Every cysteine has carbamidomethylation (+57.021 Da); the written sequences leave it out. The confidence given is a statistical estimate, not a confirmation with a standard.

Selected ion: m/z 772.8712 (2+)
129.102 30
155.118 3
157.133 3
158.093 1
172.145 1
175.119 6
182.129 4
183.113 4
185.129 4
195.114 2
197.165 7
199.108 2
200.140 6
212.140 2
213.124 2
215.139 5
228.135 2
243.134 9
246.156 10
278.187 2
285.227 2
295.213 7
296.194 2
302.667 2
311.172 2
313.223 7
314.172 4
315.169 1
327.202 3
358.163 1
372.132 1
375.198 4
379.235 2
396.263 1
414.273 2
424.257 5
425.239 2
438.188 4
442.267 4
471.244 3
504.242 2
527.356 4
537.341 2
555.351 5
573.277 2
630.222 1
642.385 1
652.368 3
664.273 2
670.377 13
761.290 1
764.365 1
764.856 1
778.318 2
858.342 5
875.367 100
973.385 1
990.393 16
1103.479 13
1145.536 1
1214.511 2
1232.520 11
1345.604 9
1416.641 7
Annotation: 175.119 y1 +R, 246.156 y2 +A, 375.198 y3 +E, 504.242 y4 +E, 664.273 y5 +C, 778.318 y6 +N, 875.367 y7 +P, 438.188 y7^2+, 990.393 y8 +D, 1103.479 y9 +L, 1232.520 y10 +E, 1345.604 y11 +L, 1416.641 y12 +A, 200.140 b2 +KA, 313.223 b3 +L, 442.267 b4 +E, 555.351 b5 +L, 670.377 b6 +D, 158.093 y1-NH3, 761.290 y6-NH3, 858.342 y7-NH3, 1214.511 y10-H2O, 182.129 b2-H2O, 183.113 b2-NH3, 295.213 b3-H2O, 296.194 b3-NH3, 424.257 b4-H2O, 425.239 b4-NH3, 537.341 b5-H2O, 652.368 b6-H2O, 172.145 a2, 285.227 a3, 414.273 a4, 527.356 a5, 642.385 a6, 764.365 prec-NH3^2+, 157.133 internal AL-CO, 185.129 internal AL, 215.139 internal LE-CO, 243.134 internal LE, 314.172 internal ALE, 358.163 internal ELD, 372.132 internal PNC, 471.244 internal LELD, 630.222 internal PNCEE
Shortlist: {"KALELDPNCEEAR": 0.99}
Modifications: only the fixed ones; Chemical formula: C63H105N19O24S; Calculated monoisotopic mass: 1543.7301 Da; Bonds covered: 12 of 12; Source protein: Stress-induced-phosphoprotein 1 (EmuJ_000264900, A0A087W2F4); Taxon: Echinococcus multilocularis

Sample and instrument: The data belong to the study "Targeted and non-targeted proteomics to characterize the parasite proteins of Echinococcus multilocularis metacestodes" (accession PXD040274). Sample source (organism): Echinococcus multilocularis. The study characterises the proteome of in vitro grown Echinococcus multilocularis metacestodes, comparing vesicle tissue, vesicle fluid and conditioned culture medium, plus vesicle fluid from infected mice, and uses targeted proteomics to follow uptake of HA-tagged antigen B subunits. Experimental condition: material: metacestode vesicle tissue; method: nanoLC C18, Q Exactive, data-dependent label-free. Proteins were subjected to digestion with trypsin. These are HCD spectra.